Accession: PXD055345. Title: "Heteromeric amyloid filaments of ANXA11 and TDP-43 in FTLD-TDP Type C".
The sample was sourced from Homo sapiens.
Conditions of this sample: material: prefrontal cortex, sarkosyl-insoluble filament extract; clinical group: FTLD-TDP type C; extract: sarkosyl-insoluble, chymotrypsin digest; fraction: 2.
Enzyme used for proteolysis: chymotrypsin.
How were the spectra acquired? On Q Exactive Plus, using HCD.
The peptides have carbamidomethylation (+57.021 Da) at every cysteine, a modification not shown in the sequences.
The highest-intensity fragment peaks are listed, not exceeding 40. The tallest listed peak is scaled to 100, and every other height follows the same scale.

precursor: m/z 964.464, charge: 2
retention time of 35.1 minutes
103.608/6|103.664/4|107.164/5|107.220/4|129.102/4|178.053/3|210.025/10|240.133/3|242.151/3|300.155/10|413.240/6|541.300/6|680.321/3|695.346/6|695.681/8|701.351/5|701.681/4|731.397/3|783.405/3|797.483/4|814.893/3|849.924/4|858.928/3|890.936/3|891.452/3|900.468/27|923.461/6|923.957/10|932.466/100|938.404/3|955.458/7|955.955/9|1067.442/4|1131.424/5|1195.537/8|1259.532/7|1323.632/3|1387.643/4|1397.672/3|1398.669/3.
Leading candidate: LGELQKKEEEM(ox)RQM(ox)F
Estimated probability: 0.90
Alternatives: nothing close
Molecular formula: C81H134N22O28S2
Share of listed intensity explained: 58%
Backbone bonds with an ion: 5 of 14
Measured neutral mass: 1926.913 Da
Order not shown by the fragments: L1-E3, E8-F15
Labelled peaks: parent-CH4SO++ (932.466) | b_3 (300.155) | parent-NH3++ (955.955) | y_9-CH4SO (1195.537) | parent-H2O++ (955.458) | y_9 (1259.532) | b_5 (541.300) | b_4 (413.240) | y_8 (1131.424) | b_7 (797.483) | y_8-CH4SO (1067.442) | y_10 (1387.643) | y_10-CH4SO (1323.632) | y_7-CH4SO (938.404) | y_5-CH4SO (680.321) | y_12++ (814.893)